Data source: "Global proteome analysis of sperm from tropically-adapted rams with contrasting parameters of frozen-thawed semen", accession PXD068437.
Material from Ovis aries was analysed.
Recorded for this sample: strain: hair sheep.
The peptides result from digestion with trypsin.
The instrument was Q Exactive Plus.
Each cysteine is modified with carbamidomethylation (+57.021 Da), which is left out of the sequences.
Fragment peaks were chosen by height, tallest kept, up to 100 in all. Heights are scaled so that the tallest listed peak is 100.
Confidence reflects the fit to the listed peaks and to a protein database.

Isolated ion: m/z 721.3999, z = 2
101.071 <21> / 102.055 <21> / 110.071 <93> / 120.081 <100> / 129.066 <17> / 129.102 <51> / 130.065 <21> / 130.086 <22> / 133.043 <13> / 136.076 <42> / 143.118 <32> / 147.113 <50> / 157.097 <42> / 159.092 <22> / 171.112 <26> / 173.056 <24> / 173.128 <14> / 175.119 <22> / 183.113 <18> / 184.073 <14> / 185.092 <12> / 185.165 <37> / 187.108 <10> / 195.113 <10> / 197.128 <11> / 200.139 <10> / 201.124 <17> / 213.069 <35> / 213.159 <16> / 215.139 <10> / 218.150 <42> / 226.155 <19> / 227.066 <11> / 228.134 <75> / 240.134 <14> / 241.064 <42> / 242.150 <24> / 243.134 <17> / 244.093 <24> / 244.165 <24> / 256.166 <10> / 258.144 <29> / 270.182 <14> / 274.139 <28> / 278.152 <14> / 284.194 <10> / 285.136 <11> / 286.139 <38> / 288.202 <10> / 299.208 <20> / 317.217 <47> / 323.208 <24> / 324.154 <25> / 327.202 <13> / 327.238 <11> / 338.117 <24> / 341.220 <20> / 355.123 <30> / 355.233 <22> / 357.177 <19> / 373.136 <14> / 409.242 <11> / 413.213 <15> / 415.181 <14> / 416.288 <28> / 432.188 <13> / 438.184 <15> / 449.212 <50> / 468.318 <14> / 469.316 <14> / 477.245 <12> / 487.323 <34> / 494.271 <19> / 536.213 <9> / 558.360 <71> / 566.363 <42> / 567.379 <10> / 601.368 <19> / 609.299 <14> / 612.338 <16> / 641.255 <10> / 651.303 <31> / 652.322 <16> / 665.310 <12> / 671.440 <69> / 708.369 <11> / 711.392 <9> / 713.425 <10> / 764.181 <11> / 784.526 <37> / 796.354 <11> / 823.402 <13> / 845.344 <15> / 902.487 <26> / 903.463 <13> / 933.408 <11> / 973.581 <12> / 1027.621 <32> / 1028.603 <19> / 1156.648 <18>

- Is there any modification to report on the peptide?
  No, nothing to report.

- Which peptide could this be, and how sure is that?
  DGLEDQLLAAVVAK, 99%

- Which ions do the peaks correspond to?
  Q immonium: 101.071
E immonium: 102.055
y(1)-H2O: 129.102
y(1)-NH3: 130.086
y(1): 147.113
b(2): 173.056
y(2)-H2O: 200.139
y(2)-NH3: 201.124
y(2): 218.150
int AAV: 242.150
int LAA: 256.166
a(3): 258.144
int AVV: 270.182
b(3): 286.139
y(3)-H2O: 299.208
y(3): 317.217
int AAVV: 341.220
int EDQ-H2O: 355.123
int QLL: 355.233
int DQL: 357.177
int EDQ: 373.136
b(4): 415.181
y(4): 416.288
y(5): 487.323
y(6): 558.360
y(7): 671.440
y(8): 784.526
y(10): 1027.621
y(11): 1156.648

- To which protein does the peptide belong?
  Dynein axonemal heavy chain 17 (DNAH17, A0AC11BM36), residues 3557 to 3570 (shared; other genes: 1).

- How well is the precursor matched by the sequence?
  The calculated m/z equals 721.3985; accordingly, the error equals +2.0 ppm.

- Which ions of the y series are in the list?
  y1, y2, y3, y4, y5, y6, y7, y8, y10 and y11.